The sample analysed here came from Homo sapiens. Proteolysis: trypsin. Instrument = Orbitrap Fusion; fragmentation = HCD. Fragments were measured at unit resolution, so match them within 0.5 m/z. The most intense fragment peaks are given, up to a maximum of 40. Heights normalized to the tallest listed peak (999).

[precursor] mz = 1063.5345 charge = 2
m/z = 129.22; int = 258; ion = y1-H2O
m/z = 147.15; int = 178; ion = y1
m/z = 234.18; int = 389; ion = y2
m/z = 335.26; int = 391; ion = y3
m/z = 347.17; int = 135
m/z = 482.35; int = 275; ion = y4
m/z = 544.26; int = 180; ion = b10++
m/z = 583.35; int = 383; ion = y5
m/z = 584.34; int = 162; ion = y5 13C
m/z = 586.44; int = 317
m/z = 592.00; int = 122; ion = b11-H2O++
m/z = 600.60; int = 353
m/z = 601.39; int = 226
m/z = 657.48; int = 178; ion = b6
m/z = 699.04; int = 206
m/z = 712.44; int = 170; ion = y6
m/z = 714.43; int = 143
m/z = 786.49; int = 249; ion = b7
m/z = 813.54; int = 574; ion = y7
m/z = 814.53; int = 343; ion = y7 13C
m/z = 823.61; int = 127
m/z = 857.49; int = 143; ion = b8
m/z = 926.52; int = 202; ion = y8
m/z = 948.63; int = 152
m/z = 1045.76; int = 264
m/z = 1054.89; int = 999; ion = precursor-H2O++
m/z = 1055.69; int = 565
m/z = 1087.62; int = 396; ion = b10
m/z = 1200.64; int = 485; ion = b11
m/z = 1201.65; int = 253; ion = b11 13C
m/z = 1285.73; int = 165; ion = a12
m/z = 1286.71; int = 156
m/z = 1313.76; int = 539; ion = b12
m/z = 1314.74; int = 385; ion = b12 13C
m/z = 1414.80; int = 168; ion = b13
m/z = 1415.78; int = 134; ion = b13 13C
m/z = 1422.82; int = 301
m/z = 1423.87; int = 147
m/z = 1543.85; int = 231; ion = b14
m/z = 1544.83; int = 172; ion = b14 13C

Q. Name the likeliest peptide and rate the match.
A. LRNSEGEATELITETFTSK
P(correct): 99%
Could also be: none in contention

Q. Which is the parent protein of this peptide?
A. General transcription and DNA repair factor IIH helicase/translocase subunit XPB (ERCC3, P19447), residues 199 to 217.

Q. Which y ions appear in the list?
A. y1, y2, y3, y4, y5, y6, y7 and y8.

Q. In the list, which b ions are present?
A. b6, b7, b8, b10, b11, b12, b13 and b14.

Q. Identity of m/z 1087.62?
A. That peak, m/z 1087.62, is b10: the first 10 residues (LRNSEGEATE), charge 1+.